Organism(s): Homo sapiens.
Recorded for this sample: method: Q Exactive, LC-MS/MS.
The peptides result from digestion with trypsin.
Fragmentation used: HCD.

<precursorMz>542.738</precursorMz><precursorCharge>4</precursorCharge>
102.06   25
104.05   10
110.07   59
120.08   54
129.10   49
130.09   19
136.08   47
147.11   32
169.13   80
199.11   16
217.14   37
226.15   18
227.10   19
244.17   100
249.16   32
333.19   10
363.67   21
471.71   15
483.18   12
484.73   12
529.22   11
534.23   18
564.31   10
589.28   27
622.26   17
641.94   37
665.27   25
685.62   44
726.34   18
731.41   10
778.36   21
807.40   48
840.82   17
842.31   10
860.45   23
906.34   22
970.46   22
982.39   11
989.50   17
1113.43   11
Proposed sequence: LMDRFDFGEDSEHSEEPK (confidence 0.99)
Modified residues: none | Intensity explained: 63% | Protein match: SR-related and CTD-associated factor 8 (SCAF8, Q9UPN6) | Precursor neutral mass: 2166.923 Da | Order not shown by the fragments: D3-D6, G8-E9, S11-E12, S14-E16
Labelled peaks:
147.11,y1
244.17,y2
589.28,y5
726.34,y6
363.67,y6²⁺
471.71,y8²⁺
529.22,y9²⁺
622.26,y11²⁺
641.94,y16³⁺
685.62,y17³⁺
778.36,b6
129.10,y1-H2O
130.09,y1-NH3
226.15,y2-H2O
217.14,a2
199.11,EP-CO internal
227.10,EP internal
483.18,EHSE internal
534.23,DRFD internal
102.06,E immonium
104.05,M immonium
110.07,H immonium
120.08,F immonium